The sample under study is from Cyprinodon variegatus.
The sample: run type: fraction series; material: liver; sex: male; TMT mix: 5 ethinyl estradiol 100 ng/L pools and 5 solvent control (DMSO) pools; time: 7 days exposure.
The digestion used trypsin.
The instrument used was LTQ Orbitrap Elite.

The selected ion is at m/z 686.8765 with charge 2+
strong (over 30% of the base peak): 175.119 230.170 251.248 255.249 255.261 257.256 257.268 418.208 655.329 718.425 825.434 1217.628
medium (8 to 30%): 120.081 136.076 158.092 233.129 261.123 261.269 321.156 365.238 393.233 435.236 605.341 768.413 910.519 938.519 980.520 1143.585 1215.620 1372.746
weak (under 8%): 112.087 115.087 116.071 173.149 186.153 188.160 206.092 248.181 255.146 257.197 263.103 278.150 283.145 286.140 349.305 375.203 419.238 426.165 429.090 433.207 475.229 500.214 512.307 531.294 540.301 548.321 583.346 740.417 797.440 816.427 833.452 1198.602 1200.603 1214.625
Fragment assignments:
175.119 y(1)+ +R
435.236 y(3)+ +PY
548.321 y(4)+ +L
605.341 y(5)+ +G
718.425 y(6)+ +L
833.452 y(7)+ +D
980.520 y(8)+ +F
393.233 b(1)+ +[+229.1629]-Y
540.301 b(2)+ +F
655.329 b(3)+ +D
768.413 b(4)+ +L
825.434 b(5)+ +G
938.519 b(6)+ +L
158.092 y(1)-NH3+
321.156 y(2)-NH3+
418.208 y(3)-NH3+
531.294 y(4)-NH3+
816.427 y(7)-NH3+
365.238 a(1)+
512.307 a(2)+
740.417 a(4)+
797.440 a(5)+
910.519 a(6)+
1372.746 precursor+
233.129 int(PY-CO)
261.123 int(PY)
263.103 int(FD)
286.140 int(DLG)
433.207 int(FDLG)
112.087 imm R-NH3
120.081 imm F
136.076 imm Y
230.170 intact tag
Call: [+229.1629]-YFDLGLPYR (prob. 0.99)
Calculated mass: 1371.7390 Da; Precursor error: -0.4 ppm; Explained intensity: 56%; Bonds covered: 7 of 8; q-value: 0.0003; From protein: Isocitrate dehydrogenase [NADP] (A0A3Q2DA04); Organism: Cyprinodon variegatus; Precursor neutral mass: 1371.738 Da; Order taken from the database: P7-Y8